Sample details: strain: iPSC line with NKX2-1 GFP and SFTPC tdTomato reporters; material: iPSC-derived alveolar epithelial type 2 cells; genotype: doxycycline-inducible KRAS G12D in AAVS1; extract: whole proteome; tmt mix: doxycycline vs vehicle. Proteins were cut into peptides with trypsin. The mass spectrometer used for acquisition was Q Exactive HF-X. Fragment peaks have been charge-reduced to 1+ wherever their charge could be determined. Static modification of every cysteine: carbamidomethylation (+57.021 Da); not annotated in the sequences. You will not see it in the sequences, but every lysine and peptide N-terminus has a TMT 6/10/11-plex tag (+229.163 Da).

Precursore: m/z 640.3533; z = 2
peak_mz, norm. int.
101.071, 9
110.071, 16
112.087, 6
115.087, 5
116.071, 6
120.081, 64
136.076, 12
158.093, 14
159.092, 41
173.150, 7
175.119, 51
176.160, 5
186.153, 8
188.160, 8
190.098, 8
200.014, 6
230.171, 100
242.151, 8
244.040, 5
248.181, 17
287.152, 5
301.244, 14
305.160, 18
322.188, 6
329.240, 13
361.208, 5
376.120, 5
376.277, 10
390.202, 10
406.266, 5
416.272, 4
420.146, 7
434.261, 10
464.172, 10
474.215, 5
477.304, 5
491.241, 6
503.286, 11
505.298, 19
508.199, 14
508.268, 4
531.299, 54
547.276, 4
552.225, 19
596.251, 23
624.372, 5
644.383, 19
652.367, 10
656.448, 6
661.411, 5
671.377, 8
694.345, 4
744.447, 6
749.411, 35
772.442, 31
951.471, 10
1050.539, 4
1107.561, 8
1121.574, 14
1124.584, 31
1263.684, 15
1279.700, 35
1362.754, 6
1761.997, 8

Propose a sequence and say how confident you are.
#1 VSDIQWFR: 0.99

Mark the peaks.
mz,ion
175.12,y1
322.19,y2
508.27,y3
749.41,y5
951.47,y7
329.24,b1
416.27,b2
531.30,b3
644.38,b4
772.44,b5
158.09,y1-NH3
305.16,y2-NH3
491.24,y3-NH3
301.24,a1
744.45,a5
1279.70,p
242.15,int IQ
101.07,imm(Q)
112.09,imm(R-NH3)
120.08,imm(F)
159.09,imm(W)
230.17,intact tag